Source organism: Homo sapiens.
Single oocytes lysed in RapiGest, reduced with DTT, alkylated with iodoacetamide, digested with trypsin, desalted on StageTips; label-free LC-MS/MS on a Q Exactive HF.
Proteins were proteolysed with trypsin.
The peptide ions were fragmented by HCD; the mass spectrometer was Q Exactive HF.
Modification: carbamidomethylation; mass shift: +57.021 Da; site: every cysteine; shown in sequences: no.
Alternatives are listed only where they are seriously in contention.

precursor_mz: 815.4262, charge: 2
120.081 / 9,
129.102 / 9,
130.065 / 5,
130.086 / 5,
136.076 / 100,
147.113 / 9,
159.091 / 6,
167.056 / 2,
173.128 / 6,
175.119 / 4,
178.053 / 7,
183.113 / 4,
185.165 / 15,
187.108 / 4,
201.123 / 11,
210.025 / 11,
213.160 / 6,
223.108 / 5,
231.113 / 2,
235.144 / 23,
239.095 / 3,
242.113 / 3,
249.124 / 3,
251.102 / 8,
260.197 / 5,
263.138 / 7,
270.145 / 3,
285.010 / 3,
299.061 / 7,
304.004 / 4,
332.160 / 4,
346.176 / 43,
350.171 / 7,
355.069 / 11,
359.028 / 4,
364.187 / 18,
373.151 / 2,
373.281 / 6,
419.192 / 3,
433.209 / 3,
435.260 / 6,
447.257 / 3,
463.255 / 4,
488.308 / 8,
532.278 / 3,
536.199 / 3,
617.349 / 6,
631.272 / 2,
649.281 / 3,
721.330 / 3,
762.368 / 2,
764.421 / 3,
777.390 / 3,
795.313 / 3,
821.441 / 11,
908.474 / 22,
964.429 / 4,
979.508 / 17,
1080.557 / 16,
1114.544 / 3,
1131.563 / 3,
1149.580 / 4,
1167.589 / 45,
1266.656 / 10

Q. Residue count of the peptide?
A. The peptide has 15 residues.

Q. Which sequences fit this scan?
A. LSYVSTASGFEDLLK (confidence 99%)

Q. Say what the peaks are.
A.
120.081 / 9 F immonium,
129.102 / 9 y1-18,
130.065 / 5 unassigned,
130.086 / 5 y1-17,
136.076 / 100 Y immonium,
147.113 / 9 y1,
159.091 / 6 unassigned,
167.056 / 2 unassigned,
173.128 / 6 a2,
175.119 / 4 unassigned,
178.053 / 7 unassigned,
183.113 / 4 b2-18,
185.165 / 15 unassigned,
187.108 / 4 int VS,
201.123 / 11 b2,
210.025 / 11 unassigned,
213.160 / 6 unassigned,
223.108 / 5 int SY-28,
231.113 / 2 unassigned,
235.144 / 23 int YV-28,
239.095 / 3 unassigned,
242.113 / 3 unassigned,
249.124 / 3 unassigned,
251.102 / 8 int SY,
260.197 / 5 y2,
263.138 / 7 int YV,
270.145 / 3 unassigned,
285.010 / 3 unassigned,
299.061 / 7 unassigned,
304.004 / 4 unassigned,
332.160 / 4 int SYV-18,
346.176 / 43 b3-18,
350.171 / 7 int SYV,
355.069 / 11 unassigned,
359.028 / 4 unassigned,
364.187 / 18 b3,
373.151 / 2 unassigned,
373.281 / 6 y3,
419.192 / 3 unassigned,
433.209 / 3 unassigned,
435.260 / 6 a4,
447.257 / 3 unassigned,
463.255 / 4 b4,
488.308 / 8 y4,
532.278 / 3 b5-18,
536.199 / 3 unassigned,
617.349 / 6 y5,
631.272 / 2 unassigned,
649.281 / 3 unassigned,
721.330 / 3 unassigned,
762.368 / 2 unassigned,
764.421 / 3 y6,
777.390 / 3 unassigned,
795.313 / 3 unassigned,
821.441 / 11 y7,
908.474 / 22 y8,
964.429 / 4 unassigned,
979.508 / 17 y9,
1080.557 / 16 y10,
1114.544 / 3 unassigned,
1131.563 / 3 unassigned,
1149.580 / 4 y11-18,
1167.589 / 45 y11,
1266.656 / 10 y12

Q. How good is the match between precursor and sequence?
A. The computed m/z is 815.4222; the error is therefore +5.0 ppm.

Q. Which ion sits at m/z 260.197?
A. Ion: y2. m/z: 260.197. Corresponds to the last 2 residues (LK), charge 1+.

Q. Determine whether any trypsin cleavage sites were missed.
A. There are none.